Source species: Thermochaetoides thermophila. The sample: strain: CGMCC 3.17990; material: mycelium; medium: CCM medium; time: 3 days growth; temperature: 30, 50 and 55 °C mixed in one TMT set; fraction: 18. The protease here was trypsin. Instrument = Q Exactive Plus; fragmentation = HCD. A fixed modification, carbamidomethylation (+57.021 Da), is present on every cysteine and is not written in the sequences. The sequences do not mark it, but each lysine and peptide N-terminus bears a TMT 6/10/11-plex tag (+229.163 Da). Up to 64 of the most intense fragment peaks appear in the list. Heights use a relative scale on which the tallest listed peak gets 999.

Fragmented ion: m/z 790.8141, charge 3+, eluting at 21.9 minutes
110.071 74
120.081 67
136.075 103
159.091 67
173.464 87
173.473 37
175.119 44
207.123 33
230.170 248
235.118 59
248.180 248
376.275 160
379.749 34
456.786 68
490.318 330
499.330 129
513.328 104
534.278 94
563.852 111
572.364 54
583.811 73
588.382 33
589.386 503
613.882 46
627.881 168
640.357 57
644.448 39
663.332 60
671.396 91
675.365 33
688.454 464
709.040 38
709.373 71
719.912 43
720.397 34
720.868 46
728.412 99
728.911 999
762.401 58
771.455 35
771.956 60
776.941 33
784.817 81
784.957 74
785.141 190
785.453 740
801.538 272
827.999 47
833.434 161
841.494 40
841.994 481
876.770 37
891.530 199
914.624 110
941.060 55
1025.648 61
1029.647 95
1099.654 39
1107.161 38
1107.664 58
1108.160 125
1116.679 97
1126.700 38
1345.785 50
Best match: no reliable match
Measured neutral mass: 2369.420 Da